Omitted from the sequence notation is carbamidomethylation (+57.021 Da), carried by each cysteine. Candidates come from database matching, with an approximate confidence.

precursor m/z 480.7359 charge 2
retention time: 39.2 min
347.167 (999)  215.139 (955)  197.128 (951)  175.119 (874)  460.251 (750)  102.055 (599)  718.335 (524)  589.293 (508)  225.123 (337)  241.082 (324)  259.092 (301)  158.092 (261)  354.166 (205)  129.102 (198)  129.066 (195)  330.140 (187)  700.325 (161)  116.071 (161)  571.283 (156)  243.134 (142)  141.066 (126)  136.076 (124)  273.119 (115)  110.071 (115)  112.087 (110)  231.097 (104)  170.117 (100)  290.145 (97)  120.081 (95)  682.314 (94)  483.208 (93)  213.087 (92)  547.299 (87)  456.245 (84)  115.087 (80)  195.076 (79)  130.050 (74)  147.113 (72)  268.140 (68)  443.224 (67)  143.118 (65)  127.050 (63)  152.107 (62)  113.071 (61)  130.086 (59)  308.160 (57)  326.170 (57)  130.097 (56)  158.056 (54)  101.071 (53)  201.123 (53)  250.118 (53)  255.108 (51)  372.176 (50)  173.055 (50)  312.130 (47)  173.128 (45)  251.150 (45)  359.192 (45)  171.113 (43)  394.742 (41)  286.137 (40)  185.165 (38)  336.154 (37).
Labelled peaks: {"y1 +R": 175.119, "y2 +D": 290.145, "y3 +G": 347.167, "y4 +L": 460.251, "y5 +E": 589.293, "y6 +E": 718.335, "b2 +EL": 243.134, "b3 +E": 372.176, "y1-NH3": 158.092, "y2-NH3": 273.119, "y3-NH3": 330.140, "y4-NH3": 443.224, "y5-H2O": 571.283, "y6-H2O": 700.325, "b2-H2O": 225.123, "b3-H2O": 354.166, "b4-H2O": 483.208, "a1": 102.055, "a2": 215.139, "internal LG-CO": 143.118, "internal LG": 171.113, "internal GD": 173.055, "internal EE-CO": 231.097, "internal EE-H2O": 241.082, "internal EE": 259.092, "internal LGD": 286.137, "imm R-NH3": 112.087}
Peptide: ELEELGDR
Confidence in the match: 99%
Mods: none
Calculated mass: 959.4560 Da
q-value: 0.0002
Observed mass: 959.457 Da

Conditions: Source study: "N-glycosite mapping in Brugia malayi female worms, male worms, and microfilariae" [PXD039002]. Material from Brugia malayi was analysed. Experimental condition: material: microfilariae; time: microfilariae; treatment: PNGase F deglycosylation in 18O water; extract: total tryptic peptides (no enrichment). Proteolytic enzyme: trypsin. Instrument used: Q Exactive. Fragmentation used: HCD.